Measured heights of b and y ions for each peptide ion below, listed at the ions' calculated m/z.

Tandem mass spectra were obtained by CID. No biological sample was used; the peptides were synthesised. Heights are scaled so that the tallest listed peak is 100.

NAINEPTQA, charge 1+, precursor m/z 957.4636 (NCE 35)
299.17 ... 2 = b3+; 319.16 ... 2 = y3+; 416.21 ... 69 = y4+; 542.26 ... 20 = b5+;
545.26 ... 8 = y5+; 639.31 ... 13 = b6+; 659.30 ... 25 = y6+; 740.36 ... 9 = b7+;
772.38 ... 16 = y7+; 843.42 ... 6 = y8+; 868.42 ... 100 = b8+

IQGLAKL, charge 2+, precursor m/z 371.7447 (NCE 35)
132.10 ... 8 = y1+; 242.15 ... 5 = b2+; 260.20 ... 9 = y2+; 306.20 ... 12 = b6++;
315.20 ... 100 = y6++; 412.26 ... 6 = b4+; 483.29 ... 86 = b5+; 501.34 ... 6 = y5+;
611.39 ... 26 = b6+; 629.40 ... 16 = y6+

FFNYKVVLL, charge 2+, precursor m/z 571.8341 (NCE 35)
245.19 ... 45 = y2+; 295.14 ... 31 = b2+; 344.25 ... 5 = y3+; 409.19 ... 16 = b3+;
424.77 ... 4 = y7++; 443.32 ... 4 = y4+; 449.74 ... 9 = b7++; 498.30 ... 6 = y8++;
506.29 ... 90 = b8++; 700.35 ... 7 = b5+; 734.48 ... 23 = y6+; 799.41 ... 16 = b6+;
848.52 ... 100 = y7+; 898.48 ... 98 = b7+; 995.59 ... 5 = y8+; 1011.57 ... 74 = b8+

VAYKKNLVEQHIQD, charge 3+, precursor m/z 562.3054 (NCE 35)
171.11 ... 3 = b2+; 231.64 ... 3 = b4++; 262.10 ... 6 = y2+; 375.19 ... 3 = y3+;
409.25 ... 5 = b7++; 434.71 ... 3 = y7++; 458.78 ... 11 = b8++; 462.27 ... 6 = b4+;
491.25 ... 10 = y8++; 512.25 ... 48 = y4+; 523.31 ... 23 = b9++; 548.28 ... 23 = y9++;
587.33 ... 3 = b10++; 590.37 ... 5 = b5+; 612.32 ... 8 = y10++; 640.30 ... 8 = y5+;
655.86 ... 42 = b11++; 676.37 ... 10 = y11++; 704.41 ... 27 = b6+; 712.41 ... 100 = b12++;
757.90 ... 56 = y12++; 769.35 ... 21 = y6+; 776.44 ... 31 = b13++; 793.42 ... 19 = y13++;
817.49 ... 6 = b7+; 868.42 ... 6 = y7+; 916.56 ... 2 = b8+

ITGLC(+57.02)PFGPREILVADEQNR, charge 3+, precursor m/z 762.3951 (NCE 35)
272.16 ... 3 = b3+; 289.16 ... 1 = y2+; 385.24 ... 8 = b4+; 416.20 ... 2 = y7++;
417.22 ... 3 = y3+; 472.74 ... 2 = y8++; 545.28 ... 8 = b5+; 546.26 ... 13 = y4+;
550.29 ... 2 = b10++; 614.81 ... 5 = b11++; 642.33 ... 2 = b6+; 661.29 ... 20 = y5+;
671.35 ... 26 = b12++; 720.38 ... 15 = y12++; 727.89 ... 19 = b13++; 732.33 ... 28 = y6+;
748.89 ... 13 = y13++; 777.43 ... 7 = b14++; 789.40 ... 2 = b7+; 812.95 ... 8 = b15++;
822.43 ... 2 = y14++; 831.40 ... 19 = y7+; 846.42 ... 2 = b8+; 870.96 ... 100 = y15++;
934.98 ... 3 = b17++; 943.47 ... 7 = b9+; 944.48 ... 15 = y8+; 950.97 ... 80 = y16++;
999.01 ... 1 = b18++; 1007.51 ... 4 = y17++; 1036.02 ... 94 = y18++; 1056.03 ... 3 = b19++;
1057.56 ... 1 = y9+; 1086.55 ... 16 = y19++; 1342.71 ... 1 = y11+; 1454.78 ... 1 = b13+

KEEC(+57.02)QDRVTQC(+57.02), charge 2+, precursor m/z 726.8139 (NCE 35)
258.14 ... 6 = b2+; 307.11 ... 9 = y2+; 387.19 ... 8 = b3+; 389.68 ... 1 = y6++;
408.15 ... 13 = y3+; 453.71 ... 2 = y7++; 473.71 ... 4 = b7++; 507.22 ... 5 = y4+;
523.24 ... 5 = b8++; 533.72 ... 2 = y8++; 547.22 ... 5 = b4+; 573.76 ... 17 = b9++;
598.25 ... 5 = y9++; 637.79 ... 99 = b10++; 662.77 ... 6 = y10++; 663.32 ... 100 = y5+;
675.28 ... 4 = b5+; 778.35 ... 26 = y6+; 790.30 ... 66 = b6+; 906.41 ... 21 = y7+;
946.40 ... 22 = b7+; 1045.47 ... 42 = b8+; 1066.44 ... 49 = y8+; 1146.52 ... 31 = b9+;
1195.48 ... 58 = y9+; 1274.58 ... 12 = b10+; 1324.53 ... 53 = y10+

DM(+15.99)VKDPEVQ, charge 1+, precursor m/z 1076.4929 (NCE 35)
362.14 ... 4 = b3+; 472.24 ... 10 = y4+; 490.23 ... 5 = b4+; 587.27 ... 11 = y5+;
605.26 ... 44 = b5+; 715.36 ... 14 = y6+; 814.43 ... 6 = y7+; 831.36 ... 13 = b7+;
930.42 ... 100 = b8+; 961.47 ... 20 = y8+

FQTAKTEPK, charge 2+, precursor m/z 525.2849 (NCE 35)
244.17 ... 54 = y2+; 276.13 ... 30 = b2+; 373.21 ... 1 = y3+; 377.18 ... 9 = b3+;
387.72 ... 7 = y7++; 448.22 ... 21 = b4+; 452.23 ... 46 = b8++; 474.26 ... 14 = y4+;
576.31 ... 1 = b5+; 602.35 ... 14 = y5+; 673.39 ... 23 = y6+; 677.36 ... 6 = b6+;
774.44 ... 94 = y7+; 806.40 ... 100 = b7+; 902.49 ... 34 = y8+; 903.46 ... 16 = b8+